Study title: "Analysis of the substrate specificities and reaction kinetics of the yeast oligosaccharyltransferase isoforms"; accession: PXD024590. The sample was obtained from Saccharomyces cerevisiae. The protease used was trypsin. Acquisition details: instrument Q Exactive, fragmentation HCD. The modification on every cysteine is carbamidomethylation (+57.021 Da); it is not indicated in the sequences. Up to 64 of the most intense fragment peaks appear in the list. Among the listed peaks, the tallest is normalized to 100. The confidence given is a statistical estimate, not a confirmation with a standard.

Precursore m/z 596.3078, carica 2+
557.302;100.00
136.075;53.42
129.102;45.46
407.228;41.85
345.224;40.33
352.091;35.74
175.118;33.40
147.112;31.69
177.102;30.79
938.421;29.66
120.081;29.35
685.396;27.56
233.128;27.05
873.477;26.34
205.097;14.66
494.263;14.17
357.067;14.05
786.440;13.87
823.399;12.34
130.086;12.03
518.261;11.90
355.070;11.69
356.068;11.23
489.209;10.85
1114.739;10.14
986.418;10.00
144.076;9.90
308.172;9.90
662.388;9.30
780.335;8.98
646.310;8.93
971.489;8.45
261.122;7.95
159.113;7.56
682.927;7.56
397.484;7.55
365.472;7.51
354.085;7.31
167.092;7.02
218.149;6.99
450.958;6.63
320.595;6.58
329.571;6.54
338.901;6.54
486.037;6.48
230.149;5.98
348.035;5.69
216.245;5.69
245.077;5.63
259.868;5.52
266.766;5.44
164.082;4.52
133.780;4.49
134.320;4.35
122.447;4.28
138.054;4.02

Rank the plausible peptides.
GFNSTKPDVAR
Posterior probability: 99%
Competing matches: -

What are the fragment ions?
[(120.081, "imm(F)"), (175.118, "y1"), (177.102, "a2"), (205.097, "b2"), (345.224, "y3"), (489.209, "b5-H2O"), (494.263, "y9++"), (557.302, "y5"), (685.396, "y6"), (786.440, "y7"), (873.477, "y8")]